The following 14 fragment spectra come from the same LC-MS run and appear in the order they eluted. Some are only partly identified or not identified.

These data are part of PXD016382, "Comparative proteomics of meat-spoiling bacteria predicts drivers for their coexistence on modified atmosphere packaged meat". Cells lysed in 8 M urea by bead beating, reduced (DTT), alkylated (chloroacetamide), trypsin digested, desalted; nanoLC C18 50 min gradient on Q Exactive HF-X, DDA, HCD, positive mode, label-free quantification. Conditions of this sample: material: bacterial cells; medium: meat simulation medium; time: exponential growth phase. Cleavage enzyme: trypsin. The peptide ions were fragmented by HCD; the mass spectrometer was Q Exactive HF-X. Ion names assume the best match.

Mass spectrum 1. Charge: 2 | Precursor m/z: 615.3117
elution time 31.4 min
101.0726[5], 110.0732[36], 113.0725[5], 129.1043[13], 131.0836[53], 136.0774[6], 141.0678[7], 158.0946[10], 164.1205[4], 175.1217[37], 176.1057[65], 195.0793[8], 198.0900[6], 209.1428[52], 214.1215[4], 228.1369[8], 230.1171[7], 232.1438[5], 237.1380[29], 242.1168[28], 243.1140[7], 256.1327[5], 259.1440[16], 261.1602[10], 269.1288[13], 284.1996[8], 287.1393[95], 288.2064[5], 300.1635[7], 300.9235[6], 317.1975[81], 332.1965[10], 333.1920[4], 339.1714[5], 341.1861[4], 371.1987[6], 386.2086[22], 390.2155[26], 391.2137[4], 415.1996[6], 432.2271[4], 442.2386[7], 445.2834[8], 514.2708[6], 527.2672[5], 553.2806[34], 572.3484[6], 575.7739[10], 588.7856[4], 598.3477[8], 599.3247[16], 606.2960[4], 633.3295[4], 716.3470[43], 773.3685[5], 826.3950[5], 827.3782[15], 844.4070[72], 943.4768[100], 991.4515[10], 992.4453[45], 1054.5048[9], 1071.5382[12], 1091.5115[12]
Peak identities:
101.0726,immonium Q
131.0836,a1
136.0774,immonium Y
158.0946,y1-NH3
175.1217,y1
228.1369,internal QV
232.1438,y2
259.1440,a2
269.1288,b2-H2O
287.1393,b2
333.1920,y3
386.2086,b3
390.2155,y4
514.2708,b4
527.2672,y9-H2O++
553.2806,y5
716.3470,y6
826.3950,y7-H2O
827.3782,y7-NH3
844.4070,y7
943.4768,y8
1054.5048,y9-NH3
1071.5382,y9
Putative peptide: (+57.02)-TQVQYYGTGR
Est. probability: 90%
Residues whose order the peaks leave open: none

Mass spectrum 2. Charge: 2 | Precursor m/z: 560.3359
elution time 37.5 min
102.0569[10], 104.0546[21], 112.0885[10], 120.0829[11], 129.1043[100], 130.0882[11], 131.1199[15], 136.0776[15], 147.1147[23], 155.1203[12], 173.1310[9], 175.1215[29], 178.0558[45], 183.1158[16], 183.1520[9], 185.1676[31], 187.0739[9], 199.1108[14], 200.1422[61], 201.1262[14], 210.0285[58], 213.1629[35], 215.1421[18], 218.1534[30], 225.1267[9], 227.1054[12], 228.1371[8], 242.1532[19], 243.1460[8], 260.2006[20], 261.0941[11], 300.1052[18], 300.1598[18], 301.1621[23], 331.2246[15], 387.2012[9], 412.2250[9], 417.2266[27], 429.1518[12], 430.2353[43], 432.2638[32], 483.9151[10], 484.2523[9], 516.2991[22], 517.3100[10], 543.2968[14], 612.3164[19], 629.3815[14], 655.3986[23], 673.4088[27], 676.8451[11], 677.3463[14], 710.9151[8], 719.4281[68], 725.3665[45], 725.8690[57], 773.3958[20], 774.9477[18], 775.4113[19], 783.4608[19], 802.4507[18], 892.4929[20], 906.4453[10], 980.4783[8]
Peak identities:
130.0882,y1-NH3
136.0776,immonium Y
147.1147,y1
201.1262,y2-NH3
218.1534,y2
430.2353,y4
892.4929,y8
Putative peptide: KVYVSIPN(+0.98)AK
Est. probability: 30%

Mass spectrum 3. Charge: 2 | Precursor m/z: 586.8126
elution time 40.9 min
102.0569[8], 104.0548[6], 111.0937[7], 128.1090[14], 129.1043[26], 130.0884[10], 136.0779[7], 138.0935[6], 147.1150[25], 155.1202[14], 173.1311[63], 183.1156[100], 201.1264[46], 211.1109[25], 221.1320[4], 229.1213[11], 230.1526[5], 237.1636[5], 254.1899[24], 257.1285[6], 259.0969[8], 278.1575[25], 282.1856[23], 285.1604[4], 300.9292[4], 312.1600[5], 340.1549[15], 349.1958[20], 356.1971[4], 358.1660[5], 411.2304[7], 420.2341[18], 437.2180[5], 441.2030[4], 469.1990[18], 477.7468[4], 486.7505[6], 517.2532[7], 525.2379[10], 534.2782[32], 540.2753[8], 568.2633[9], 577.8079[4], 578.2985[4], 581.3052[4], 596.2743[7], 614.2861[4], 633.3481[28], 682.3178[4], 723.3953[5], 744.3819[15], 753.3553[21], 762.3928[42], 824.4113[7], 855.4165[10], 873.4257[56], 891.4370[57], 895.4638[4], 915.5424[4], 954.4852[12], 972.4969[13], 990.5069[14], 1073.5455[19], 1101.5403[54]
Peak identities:
102.0569,immonium E
104.0548,immonium M
129.1043,y1-H2O
130.0884,y1-NH3
147.1150,y1
173.1311,a2
183.1156,b2-H2O
201.1264,b2
211.1109,internal VE(-18.01)
229.1213,internal EV
257.1285,internal NAA
278.1575,y2
282.1856,b3-H2O
285.1604,internal VNA
312.1600,internal TVE(-18.01)
340.1549,internal VE(-18.01)E
349.1958,y3
356.1971,internal VNAA
411.2304,b4
420.2341,y4
437.2180,y8++
441.2030,internal TVE(-18.01)E
477.7468,y9-H2O++
486.7505,y9++
517.2532,y5-NH3
534.2782,y5
540.2753,b5
577.8079,parent-H2O++
578.2985,parent-NH3++
633.3481,y6
744.3819,y7-H2O
762.3928,y7
855.4165,y8-H2O
873.4257,y8
895.4638,b9
954.4852,y9-H2O
972.4969,y9
1073.5455,y10
Putative peptide: VTVE(-18.01)EVNAAMK
Est. probability: 85%
Residues whose order the peaks leave open: none

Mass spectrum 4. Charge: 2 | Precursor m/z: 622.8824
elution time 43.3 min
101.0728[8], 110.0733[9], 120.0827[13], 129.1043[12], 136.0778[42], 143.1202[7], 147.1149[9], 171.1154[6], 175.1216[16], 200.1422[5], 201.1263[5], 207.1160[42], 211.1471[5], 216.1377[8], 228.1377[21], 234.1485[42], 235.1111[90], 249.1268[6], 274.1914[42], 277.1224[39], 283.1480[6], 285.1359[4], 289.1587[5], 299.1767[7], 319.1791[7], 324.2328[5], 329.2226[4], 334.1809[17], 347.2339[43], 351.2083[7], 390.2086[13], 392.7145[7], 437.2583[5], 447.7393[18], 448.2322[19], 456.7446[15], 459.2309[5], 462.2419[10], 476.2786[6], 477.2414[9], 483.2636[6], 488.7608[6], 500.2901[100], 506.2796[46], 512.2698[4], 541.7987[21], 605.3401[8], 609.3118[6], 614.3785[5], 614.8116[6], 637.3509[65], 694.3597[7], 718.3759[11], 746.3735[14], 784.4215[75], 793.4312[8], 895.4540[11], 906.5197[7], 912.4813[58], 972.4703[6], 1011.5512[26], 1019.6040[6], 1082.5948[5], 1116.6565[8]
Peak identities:
136.0778,immonium Y
175.1216,y1
437.2583,y3
694.3597,y6
793.4312,y7
906.5197,y8
1019.6040,y9
1116.6565,y10
Putative peptide: KPLLVAADVYR
Est. probability: 90%
Residues whose order the peaks leave open: A6-D8, V9-Y10

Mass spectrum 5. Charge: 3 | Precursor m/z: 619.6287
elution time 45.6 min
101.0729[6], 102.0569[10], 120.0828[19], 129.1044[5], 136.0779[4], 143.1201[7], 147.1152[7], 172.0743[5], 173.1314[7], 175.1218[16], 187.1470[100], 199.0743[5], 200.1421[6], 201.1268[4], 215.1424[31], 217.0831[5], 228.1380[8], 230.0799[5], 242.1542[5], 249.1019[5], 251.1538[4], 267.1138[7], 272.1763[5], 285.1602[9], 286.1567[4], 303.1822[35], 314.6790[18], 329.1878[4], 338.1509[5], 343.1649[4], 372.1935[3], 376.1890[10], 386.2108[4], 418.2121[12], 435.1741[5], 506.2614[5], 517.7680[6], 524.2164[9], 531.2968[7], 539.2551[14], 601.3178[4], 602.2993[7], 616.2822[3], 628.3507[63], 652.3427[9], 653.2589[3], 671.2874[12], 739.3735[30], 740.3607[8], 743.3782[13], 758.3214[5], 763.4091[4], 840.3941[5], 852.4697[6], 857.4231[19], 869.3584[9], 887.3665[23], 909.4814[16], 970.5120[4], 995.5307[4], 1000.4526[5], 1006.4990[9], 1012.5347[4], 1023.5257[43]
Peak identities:
101.0729,immonium Q
102.0569,a1
120.0828,immonium F
175.1218,y1
199.0743,internal SE-H2O
200.1421,internal LN-CO
217.0831,internal SE
228.1380,internal LN
230.0799,internal ND
249.1019,b2-H2O
267.1138,b2
286.1567,y2-NH3
303.1822,y2
314.6790,y5++
338.1509,b3
343.1649,internal LND
372.1935,y6++
418.2121,y3
524.2164,b5
531.2968,y4
628.3507,y5
671.2874,b6
743.3782,y6
758.3214,b7
840.3941,y7-NH3
857.4231,y7
869.3584,b8-H2O
887.3665,b8
970.5120,y8
1000.4526,b9
Putative peptide: EHAN(+0.98)AFSELNDPIDQR
Est. probability: 98%
Residues whose order the peaks leave open: E1-H2, N4-A5

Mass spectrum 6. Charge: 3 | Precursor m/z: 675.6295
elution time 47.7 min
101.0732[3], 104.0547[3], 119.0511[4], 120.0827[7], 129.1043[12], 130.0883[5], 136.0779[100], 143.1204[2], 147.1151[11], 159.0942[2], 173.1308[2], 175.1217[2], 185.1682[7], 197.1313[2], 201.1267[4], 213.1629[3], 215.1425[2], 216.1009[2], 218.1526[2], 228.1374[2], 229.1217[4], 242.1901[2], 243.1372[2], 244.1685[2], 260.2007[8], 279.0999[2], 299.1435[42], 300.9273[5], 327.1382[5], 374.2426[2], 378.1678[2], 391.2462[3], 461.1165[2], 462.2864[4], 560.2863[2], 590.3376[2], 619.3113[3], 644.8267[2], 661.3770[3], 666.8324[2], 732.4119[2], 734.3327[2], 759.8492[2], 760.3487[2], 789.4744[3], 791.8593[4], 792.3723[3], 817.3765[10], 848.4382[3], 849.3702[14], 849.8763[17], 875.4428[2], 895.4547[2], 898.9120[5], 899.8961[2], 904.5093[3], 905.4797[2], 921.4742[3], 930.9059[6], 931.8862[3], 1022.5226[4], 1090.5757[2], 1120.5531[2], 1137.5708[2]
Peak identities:
101.0732,immonium Q
104.0547,immonium M
129.1043,y1-H2O
130.0883,y1-NH3
136.0779,immonium Y
147.1151,y1
159.0942,immonium W
242.1901,y2-H2O
260.2007,y2
279.0999,internal YD
299.1435,a2
327.1382,b2
391.2462,y3
462.2864,y4
590.3376,y5
619.3113,y10++
661.3770,y6
734.3327,y12++
789.4744,y7
791.8593,y13++
817.3765,y14-CH4SO++
849.3702,y14++
849.8763,y14++ M+1
904.5093,y8
930.9059,y15++
1090.5757,y9
Putative peptide: YYDDDDM(+15.99)WDKAQAMLK selected as M+1
Est. probability: 95%
Residues whose order the peaks leave open: none

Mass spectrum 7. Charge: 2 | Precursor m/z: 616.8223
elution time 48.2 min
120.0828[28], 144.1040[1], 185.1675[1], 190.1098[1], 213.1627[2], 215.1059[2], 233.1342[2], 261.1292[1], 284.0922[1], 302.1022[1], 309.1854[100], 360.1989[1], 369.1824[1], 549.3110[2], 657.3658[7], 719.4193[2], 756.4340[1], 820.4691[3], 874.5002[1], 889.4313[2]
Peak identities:
185.1675,a2
213.1627,b2
889.4313,y7
Putative peptide: IVMPYYGYAR
Est. probability: 40%

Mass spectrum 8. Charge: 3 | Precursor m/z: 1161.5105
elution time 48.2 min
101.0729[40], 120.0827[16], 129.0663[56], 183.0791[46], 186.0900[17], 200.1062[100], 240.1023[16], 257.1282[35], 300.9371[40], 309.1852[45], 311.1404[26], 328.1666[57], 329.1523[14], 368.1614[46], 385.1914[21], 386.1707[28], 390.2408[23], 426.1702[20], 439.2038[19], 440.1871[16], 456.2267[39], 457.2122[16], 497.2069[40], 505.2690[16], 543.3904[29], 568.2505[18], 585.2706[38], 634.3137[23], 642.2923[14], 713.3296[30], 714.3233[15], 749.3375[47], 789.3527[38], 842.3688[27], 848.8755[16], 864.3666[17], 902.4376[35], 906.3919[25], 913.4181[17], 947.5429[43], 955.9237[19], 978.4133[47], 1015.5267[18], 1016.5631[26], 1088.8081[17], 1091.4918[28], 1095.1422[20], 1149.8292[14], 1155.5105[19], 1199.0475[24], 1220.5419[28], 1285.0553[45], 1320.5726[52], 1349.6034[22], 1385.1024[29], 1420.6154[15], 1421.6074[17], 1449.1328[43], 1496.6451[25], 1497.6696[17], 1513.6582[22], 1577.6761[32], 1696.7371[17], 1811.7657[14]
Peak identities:
101.0729,immonium Q
120.0827,immonium F
129.0663,internal GA
183.0791,b2-NH3
186.0900,internal QG
200.1062,b2
257.1282,internal QQ
311.1404,b3-NH3
328.1666,b3
329.1523,internal AEGA
368.1614,b4-NH3
385.1914,b4
386.1707,internal QGAE
390.2408,y3
439.2038,b5-NH3
456.2267,b5
505.2690,y4
568.2505,b6-NH3
585.2706,b6
634.3137,y5
642.2923,b7
713.3296,b8
749.3375,y6
842.3688,b9
848.8755,y14++
864.3666,y7
906.3919,y15++
913.4181,b10
955.9237,y16++
978.4133,y8
1091.4918,y9
1155.5105,parent-NH3+++
1220.5419,y10
1285.0553,y23++
1320.5726,y24++
1349.6034,y11
1385.1024,y25++
1420.6154,y26++
1449.1328,y27++
1496.6451,y12
1513.6582,y28++
1577.6761,y30++
1696.7371,y14
1811.7657,y15
Putative peptide: AQQGAEGAEAGDANSDVVDAEFEEINDDEDKDK selected as M+1
Est. probability: 99%
Residues whose order the peaks leave open: A1-Q2, G11-V17, A20-E21, K31-K33

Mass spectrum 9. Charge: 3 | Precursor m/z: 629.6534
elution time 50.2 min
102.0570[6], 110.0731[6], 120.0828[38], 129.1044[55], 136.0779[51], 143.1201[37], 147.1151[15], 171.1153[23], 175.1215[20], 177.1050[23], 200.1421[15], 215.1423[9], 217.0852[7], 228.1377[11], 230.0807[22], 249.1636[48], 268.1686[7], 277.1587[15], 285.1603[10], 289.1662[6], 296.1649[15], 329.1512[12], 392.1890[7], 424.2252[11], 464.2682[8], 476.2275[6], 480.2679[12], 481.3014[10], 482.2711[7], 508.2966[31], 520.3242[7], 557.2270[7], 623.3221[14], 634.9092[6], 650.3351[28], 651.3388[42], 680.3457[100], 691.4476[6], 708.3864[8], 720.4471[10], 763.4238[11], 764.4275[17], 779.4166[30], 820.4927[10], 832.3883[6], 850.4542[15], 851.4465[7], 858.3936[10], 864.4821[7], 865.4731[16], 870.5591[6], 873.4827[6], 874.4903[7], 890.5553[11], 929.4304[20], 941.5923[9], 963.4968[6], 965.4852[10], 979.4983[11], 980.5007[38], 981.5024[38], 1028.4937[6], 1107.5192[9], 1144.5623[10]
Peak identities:
102.0570,immonium E
120.0828,immonium F
175.1215,y1
177.1050,a2
228.1377,internal AVG
289.1662,b5++
480.2679,b4
508.2966,y4
557.2270,internal PTNED
623.3221,y5
680.3457,y6
779.4166,y7
850.4542,y8
965.4852,y9
1107.5192,b10
Putative peptide: GFKFPTNEDAVGDSFVR selected as M+1
Est. probability: 99%
Residues whose order the peaks leave open: G1-F4, T6-E8, S14-V16

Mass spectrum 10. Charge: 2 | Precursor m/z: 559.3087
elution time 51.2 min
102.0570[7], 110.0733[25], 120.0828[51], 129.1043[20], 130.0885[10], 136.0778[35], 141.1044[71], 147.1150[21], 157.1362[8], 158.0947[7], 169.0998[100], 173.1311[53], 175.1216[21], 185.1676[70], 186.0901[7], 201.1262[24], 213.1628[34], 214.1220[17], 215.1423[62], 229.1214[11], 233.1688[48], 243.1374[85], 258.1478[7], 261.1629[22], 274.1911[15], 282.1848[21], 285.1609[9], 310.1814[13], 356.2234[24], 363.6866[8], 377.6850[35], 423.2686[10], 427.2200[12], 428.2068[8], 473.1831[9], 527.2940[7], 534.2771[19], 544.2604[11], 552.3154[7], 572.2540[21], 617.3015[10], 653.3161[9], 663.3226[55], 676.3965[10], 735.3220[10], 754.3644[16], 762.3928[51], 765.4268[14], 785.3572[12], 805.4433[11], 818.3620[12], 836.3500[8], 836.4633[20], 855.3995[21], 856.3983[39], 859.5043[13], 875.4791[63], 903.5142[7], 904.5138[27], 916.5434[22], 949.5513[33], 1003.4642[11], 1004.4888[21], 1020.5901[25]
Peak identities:
102.0570,immonium E
158.0947,y1-NH3
175.1216,y1
215.1423,a2
243.1374,b2
274.1911,y2
356.2234,b3
534.2771,y4
663.3226,y5
762.3928,y6
875.4791,y7
Putative peptide: LELVEMEVR
Est. probability: 70%
Alternative assignments: IELVEMEVR (30%)
The I/L forms fit the peaks equally well.

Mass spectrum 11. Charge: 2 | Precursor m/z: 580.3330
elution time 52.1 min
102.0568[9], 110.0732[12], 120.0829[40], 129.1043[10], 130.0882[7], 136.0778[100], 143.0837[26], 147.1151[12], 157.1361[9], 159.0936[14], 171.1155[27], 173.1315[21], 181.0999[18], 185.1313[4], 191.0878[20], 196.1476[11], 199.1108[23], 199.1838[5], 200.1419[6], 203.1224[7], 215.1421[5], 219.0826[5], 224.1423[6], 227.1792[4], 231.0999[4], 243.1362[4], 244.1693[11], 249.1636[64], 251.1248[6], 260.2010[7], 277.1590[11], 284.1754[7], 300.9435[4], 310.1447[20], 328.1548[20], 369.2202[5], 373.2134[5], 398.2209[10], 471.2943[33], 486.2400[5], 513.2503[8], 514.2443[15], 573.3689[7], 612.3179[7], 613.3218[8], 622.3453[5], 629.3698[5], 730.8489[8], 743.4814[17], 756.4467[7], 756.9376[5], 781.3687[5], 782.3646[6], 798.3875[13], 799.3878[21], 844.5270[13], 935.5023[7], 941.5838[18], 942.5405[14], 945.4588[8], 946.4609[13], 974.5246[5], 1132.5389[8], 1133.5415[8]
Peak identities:
102.0568,immonium E
129.1043,y1-H2O
130.0882,y1-NH3
147.1151,y1
191.0878,a2
219.0826,b2
260.2010,y2
471.2943,y9++
573.3689,y5
743.4814,y7
844.5270,y8
941.5838,y9
Putative peptide: SMPTGIIAEIK
Est. probability: 85%
Peptide ends: one end was not made by the enzyme | Residues whose order the peaks leave open: S1-M2, G5-I6, I7-E9

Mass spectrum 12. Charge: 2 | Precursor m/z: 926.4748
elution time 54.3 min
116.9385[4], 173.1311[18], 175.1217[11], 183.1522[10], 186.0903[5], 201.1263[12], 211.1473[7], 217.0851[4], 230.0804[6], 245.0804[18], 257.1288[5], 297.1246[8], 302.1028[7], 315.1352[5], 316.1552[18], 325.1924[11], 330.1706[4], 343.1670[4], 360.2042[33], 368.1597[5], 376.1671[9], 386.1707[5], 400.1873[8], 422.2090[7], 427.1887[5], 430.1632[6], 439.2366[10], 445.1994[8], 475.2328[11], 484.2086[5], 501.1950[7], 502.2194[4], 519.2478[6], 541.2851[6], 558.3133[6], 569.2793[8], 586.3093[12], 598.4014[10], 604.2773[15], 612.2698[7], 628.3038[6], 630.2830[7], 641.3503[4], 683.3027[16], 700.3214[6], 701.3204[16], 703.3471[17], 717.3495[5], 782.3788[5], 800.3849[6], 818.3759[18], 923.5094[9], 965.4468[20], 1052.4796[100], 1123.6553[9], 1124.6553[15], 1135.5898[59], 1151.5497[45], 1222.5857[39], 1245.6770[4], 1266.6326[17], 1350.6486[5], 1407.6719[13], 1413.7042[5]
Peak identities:
175.1217,y1
183.1522,a2
211.1473,b2
325.1924,b3
376.1671,internal NNF
422.2090,b4-NH3
439.2366,b4
558.3133,a5
569.2793,b5-NH3
586.3093,b5
700.3214,b6-NH3
717.3495,b6
923.5094,y8
1135.5898,y10
1266.6326,y11
1413.7042,b13
Putative peptide: PLNNFMPDTGVINTYR
Est. probability: 99%
Peptide ends: one end was not made by the enzyme | Residues whose order the peaks leave open: P1-L2, P7-D8, T9-N13, T14-Y15

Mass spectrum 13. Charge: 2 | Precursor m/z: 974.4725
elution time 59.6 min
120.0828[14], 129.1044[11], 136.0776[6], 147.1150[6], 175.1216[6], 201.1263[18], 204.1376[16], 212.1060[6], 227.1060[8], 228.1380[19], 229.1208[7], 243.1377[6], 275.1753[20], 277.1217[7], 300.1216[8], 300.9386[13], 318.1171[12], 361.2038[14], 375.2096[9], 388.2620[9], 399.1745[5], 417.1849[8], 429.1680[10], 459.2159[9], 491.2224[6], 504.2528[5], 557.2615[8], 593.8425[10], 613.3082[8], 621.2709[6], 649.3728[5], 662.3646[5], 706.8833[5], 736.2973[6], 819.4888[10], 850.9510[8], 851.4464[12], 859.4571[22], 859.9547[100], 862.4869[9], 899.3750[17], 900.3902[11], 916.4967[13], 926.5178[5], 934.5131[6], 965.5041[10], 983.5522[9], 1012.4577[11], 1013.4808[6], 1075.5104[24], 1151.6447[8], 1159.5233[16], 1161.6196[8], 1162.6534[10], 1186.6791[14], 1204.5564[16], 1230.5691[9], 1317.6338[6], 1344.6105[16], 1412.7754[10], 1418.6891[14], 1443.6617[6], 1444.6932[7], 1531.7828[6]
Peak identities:
120.0828,immonium F
136.0776,immonium Y
175.1216,y1
228.1380,b2
375.2096,b3
504.2528,b4
621.2709,y5
736.2973,y6
899.3750,y7
1012.4577,y8
1159.5233,y9
1230.5691,y10
1344.6105,y11
1443.6617,y12
Putative peptide: LNFEVNAFIYDEEMGR selected as M+1
Est. probability: 99%
Residues whose order the peaks leave open: L1-N2, E12-G15

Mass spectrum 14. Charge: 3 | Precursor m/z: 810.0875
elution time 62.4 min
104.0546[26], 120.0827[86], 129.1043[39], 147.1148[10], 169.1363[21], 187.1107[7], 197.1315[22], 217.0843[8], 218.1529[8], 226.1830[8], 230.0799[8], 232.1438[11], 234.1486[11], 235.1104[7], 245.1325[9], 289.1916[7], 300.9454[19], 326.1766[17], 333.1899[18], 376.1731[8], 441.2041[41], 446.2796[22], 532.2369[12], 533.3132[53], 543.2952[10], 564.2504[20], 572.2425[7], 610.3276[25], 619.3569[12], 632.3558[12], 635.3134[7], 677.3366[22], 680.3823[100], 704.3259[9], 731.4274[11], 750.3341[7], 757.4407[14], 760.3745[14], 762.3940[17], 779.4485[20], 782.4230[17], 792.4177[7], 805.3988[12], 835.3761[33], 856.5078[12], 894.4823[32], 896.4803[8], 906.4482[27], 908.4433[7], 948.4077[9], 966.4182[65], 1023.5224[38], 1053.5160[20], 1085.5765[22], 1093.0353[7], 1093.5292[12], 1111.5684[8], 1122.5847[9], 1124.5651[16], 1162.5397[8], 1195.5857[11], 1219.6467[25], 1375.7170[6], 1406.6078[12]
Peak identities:
104.0546,immonium M
120.0827,immonium F
129.1043,y1-H2O
147.1148,y1
218.1529,y2
289.1916,y3
543.2952,b10++
564.2504,y5
677.3366,y6
757.4407,b7
805.3988,y7
856.5078,b8
906.4482,y8
1053.5160,y9
1085.5765,b10
1124.5651,y10
1195.5857,y11
Putative peptide: KMLAELAVNDFAAFTQLC(+57.02)DAAK selected as M+1
Est. probability: 99%
Residues whose order the peaks leave open: K1-A7, N9-D10, C18-D19